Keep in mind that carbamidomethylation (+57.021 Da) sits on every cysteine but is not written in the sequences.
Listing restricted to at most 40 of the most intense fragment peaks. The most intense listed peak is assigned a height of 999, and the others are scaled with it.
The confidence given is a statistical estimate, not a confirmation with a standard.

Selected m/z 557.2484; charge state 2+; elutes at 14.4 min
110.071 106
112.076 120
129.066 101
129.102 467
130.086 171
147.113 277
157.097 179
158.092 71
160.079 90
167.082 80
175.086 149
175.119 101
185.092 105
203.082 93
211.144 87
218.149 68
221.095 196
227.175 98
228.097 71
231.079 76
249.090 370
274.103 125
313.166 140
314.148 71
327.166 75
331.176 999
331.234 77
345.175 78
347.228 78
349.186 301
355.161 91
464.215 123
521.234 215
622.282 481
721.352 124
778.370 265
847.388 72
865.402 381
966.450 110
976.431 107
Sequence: M[Oxidation]TSGVTGDW[Oxidation]K
Conf.: high
Modified residues: oxidation on M1 and oxidation on W9; Elemental formula: C46H72N12O18S; Precursor mass error: +1.3 ppm; Matched intensity: 73%; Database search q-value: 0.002; From protein: NADH-ubiquinone oxidoreductase 75 kDa subunit, mitochondrial (NDUFS1, P28331); Taxon: Homo sapiens; Precursor neutral mass: 1112.482 Da; Stretches of unproven order: none
Peak annotations: 129.102 -> y1-H2O, 130.086 -> y1-NH3, 147.113 -> y1, 157.097 -> internal-GV, 185.092 -> b2-CH4SO, 221.095 -> a2, 231.079 -> b2-H2O, 249.090 -> b2, 274.103 -> internal-TGD, 331.176 -> y2-H2O, 345.175 -> internal-TSGV, 349.186 -> y2, 464.215 -> y3, 521.234 -> y4, 622.282 -> y5, 721.352 -> y6, 778.370 -> y7, 847.388 -> y8-H2O, 865.402 -> y8, 966.450 -> y9

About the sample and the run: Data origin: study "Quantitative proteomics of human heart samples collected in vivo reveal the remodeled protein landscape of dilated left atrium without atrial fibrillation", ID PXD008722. Sample from Homo sapiens. Tissue homogenized, TCA precipitated, reduced/alkylated, Lys-C/trypsin in-solution digest, C18 SepPak desalting, high-pH reversed-phase prefractionation into 12 fractions; nano-LC C18 1 h gradient, Q Exactive HF, positive ESI, data-dependent Top12 HCD. The proteins had been digested by trypsin. Fragmentation by HCD.